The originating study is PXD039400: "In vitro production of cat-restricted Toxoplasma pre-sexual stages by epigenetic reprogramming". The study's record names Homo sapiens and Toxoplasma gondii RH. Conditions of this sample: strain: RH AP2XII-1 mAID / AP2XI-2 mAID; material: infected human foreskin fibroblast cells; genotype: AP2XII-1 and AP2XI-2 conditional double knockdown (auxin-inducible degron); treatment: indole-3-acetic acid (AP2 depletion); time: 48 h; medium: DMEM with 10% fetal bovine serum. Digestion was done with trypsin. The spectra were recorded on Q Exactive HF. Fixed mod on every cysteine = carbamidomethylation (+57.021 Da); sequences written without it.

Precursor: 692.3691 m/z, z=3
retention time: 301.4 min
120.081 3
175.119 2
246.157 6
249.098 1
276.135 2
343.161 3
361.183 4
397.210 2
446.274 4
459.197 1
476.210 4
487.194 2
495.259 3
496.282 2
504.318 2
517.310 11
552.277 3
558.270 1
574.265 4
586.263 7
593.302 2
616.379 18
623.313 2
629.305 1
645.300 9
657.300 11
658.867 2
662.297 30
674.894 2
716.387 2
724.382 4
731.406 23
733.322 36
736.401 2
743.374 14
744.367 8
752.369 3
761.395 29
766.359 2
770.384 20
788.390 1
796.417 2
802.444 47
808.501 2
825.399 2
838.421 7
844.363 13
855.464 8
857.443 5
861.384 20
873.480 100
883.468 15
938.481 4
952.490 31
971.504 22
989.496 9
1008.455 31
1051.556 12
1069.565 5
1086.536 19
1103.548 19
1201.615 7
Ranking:
  QHPLDAVLDNVAADVAATVR | almost certain
Calculated mass: 2074.0807 Da
Mass error: +2.3 ppm
Cleavages seen: 11 of 19
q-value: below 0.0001
From protein: Adenylosuccinate lyase, putative (BN1205_028510, B6KRK8)
Organism: Toxoplasma gondii
Order taken from the database: Q1-V7, A17-V19
Fragment ions:
y1 175.119
b2-NH3 249.098
int. LDN 343.161
int. PLDA 397.210
y4 446.274
b9++ 495.259
y5 517.310
b10++ 552.277
b5-NH3 574.265
b11-NH3++ 593.302
y6 616.379
b6-NH3 645.300
y7 731.406
b7-NH3 744.367
b7 761.395
y8 802.444
y9-H2O 855.464
y9 873.480
b9-H2O 971.504
y11-NH3 1069.565
b10 1103.548
y12 1201.615